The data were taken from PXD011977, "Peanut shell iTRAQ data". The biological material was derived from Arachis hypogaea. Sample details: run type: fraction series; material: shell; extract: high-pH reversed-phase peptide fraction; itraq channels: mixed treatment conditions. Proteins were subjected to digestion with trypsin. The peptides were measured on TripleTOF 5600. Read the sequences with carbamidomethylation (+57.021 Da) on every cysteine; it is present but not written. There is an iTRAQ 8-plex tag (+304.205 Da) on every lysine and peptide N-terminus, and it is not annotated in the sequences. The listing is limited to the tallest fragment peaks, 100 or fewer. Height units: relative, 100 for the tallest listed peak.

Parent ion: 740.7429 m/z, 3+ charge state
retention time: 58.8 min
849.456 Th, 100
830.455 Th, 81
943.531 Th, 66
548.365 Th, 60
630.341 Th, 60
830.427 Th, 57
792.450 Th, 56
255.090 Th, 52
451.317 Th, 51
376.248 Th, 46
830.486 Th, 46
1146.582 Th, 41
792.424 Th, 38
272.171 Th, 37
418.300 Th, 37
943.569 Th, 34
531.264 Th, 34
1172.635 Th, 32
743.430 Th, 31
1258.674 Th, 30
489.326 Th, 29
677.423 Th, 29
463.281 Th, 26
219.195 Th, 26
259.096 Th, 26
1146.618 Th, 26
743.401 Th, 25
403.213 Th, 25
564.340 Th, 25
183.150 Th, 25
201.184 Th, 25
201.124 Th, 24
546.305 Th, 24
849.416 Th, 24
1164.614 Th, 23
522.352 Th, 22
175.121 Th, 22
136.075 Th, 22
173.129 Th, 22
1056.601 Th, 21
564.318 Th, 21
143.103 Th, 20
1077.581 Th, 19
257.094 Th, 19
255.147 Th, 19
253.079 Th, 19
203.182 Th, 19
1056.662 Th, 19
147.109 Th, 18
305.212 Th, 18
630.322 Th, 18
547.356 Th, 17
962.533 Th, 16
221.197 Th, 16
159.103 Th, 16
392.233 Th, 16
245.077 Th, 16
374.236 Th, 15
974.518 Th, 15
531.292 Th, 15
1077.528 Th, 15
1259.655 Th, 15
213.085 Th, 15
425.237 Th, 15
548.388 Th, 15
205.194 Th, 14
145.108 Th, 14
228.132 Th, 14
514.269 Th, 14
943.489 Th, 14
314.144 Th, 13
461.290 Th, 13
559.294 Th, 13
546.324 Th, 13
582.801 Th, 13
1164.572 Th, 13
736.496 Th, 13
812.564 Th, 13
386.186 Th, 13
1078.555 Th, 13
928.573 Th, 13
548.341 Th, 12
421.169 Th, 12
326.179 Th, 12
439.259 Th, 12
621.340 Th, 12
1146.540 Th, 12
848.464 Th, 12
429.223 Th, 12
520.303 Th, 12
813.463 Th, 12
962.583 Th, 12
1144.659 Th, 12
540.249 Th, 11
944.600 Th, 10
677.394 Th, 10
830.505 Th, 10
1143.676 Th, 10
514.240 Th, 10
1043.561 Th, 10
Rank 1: ASTLDGIDSLLSIVQMPR - 99%
Chemical formula: C89[13C]7H166N25[15N]O31S
Precursor mass error: -3.1 ppm
Cleavages seen: 17 of 17
Neutral mass: 2219.207 Da
Residues whose order the peaks leave open: none
Fragment matches:
175.121,y1
255.147,y2-NH3
272.171,y2
305.212,cleaved tag
376.248,b1
386.186,y3-NH3
403.213,y3
463.281,b2
514.240,y4-NH3
520.303,y9-NH3^2
531.264,y4
546.324,b3-H2O
564.340,b3
621.340,y11-NH3^2
630.341,y5
677.394,y12-H2O^2
677.423,b4
743.430,y6
792.450,b5
830.455,y7
849.456,b6
943.531,y8
962.533,b7
1077.581,b8
1143.676,y10
1146.582,b9-H2O
1164.614,b9
1258.674,y11
1259.655,b10-H2O